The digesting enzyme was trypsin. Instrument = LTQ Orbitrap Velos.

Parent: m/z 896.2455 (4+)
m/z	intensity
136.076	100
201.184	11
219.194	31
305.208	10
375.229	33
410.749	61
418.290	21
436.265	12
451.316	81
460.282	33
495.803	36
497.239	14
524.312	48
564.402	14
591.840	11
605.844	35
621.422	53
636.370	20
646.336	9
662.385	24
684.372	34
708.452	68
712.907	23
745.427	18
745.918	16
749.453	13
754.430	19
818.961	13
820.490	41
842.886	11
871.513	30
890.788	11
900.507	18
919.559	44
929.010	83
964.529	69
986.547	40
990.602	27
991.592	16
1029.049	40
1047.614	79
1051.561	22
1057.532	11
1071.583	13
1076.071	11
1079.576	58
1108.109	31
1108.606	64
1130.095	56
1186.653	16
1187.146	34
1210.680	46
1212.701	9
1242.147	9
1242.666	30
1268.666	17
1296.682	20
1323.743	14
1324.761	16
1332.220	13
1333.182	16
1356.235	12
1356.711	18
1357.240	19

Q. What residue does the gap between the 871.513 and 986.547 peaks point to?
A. The spacing comes out at 115.034. That corresponds to aspartate (D), residue mass 115.027.

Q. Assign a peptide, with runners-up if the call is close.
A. (+304.21)-IAM(+15.99)LAVAGYLTTEAGYRLPGNIDYSGLK(+304.21) [secure, 99%]

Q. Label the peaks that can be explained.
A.
| m/z | ion |
|---|---|
| 451.316 | y1 +K(+304.21) |
| 564.402 | y2 +L |
| 621.422 | y3 +G |
| 708.452 | y4 +S |
| 871.513 | y5 +Y |
| 436.265 | y5²⁺ |
| 986.547 | y6 +D |
| 684.372 | y10²⁺ |
| 818.961 | y12²⁺ +RL |
| 900.507 | y13²⁺ +Y |
| 929.010 | y14²⁺ +G |
| 964.529 | y15²⁺ +A |
| 1029.049 | y16²⁺ +E |
| 1079.576 | y17²⁺ +T |
| 1130.095 | y18²⁺ +T |
| 1186.653 | y19²⁺ +L |
| 1296.682 | y21²⁺ +GY |
| 1332.220 | y22²⁺ +A |
| 418.290 | b1 +(+304.21)-I |
| 636.370 | b3 +AM(+15.99) |
| 749.453 | b4 +L |
| 820.490 | b5 +A |
| 919.559 | b6 +V |
| 990.602 | b7 +A |
| 1047.614 | b8 +G |
| 1210.680 | b9 +Y |
| 1323.743 | b10 +L |
| 1051.561 | b17²⁺ |
| 1108.109 | b18²⁺ +L |
| 1242.147 | b21²⁺ +PGN |
| 1356.235 | b23²⁺ +ID |
| 136.076 | imm Y |
| 1108.606 | b18²⁺ iso1 |
| 1187.146 | y19²⁺ iso1 |

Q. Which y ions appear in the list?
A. y1, y2, y3, y4, y5, y6, y10, y12, y13, y14, y15, y16, y17, y18, y19, y21 and y22.

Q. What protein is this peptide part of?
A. Protein fucoxanthin chlorophyll a/c protein (PTTT1_LOCUS50574, A0A8J9X892), residues 74 to 101.